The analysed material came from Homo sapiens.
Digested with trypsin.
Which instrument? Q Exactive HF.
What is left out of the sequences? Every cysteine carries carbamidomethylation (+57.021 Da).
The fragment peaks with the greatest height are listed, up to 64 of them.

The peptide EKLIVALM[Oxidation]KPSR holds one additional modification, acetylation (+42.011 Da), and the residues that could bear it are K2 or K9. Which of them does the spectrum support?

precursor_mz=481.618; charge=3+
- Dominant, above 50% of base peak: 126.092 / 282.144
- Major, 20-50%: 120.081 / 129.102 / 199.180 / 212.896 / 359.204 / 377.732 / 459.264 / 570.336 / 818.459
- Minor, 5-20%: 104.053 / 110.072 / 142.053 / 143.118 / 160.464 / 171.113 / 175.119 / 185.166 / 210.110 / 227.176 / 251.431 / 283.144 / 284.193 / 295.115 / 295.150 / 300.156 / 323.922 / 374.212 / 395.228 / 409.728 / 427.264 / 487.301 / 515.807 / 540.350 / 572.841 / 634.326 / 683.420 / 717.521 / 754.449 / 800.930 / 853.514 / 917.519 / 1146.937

The site turns out to be K2: EK[Acetyl]LIVALM[Oxidation]KPSR. The ion evidence from y7^2 at 409.728, y8^2 at 459.264 and y7 at 818.459 matches a modified K2 and not a modification on K9.

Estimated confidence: 99%
Assigned peaks: 175.119 is y1, 359.204 is y3, 487.301 is y4, 634.326 is y5, 374.212 is y6^2, 818.459 is y7, 409.728 is y7^2, 917.519 is y8, 459.264 is y8^2, 515.807 is y9^2, 300.156 is b2, 570.336 is y5-CH4SO, 683.420 is y6-CH4SO, 377.732 is y7-CH4SO^2, 427.264 is y8-CH4SO^2, 282.144 is b2-H2O, 395.228 is b3-H2O, 104.053 is imm. M, 126.092 is imm. K(ac)-NH3, 143.118 is imm. K(ac)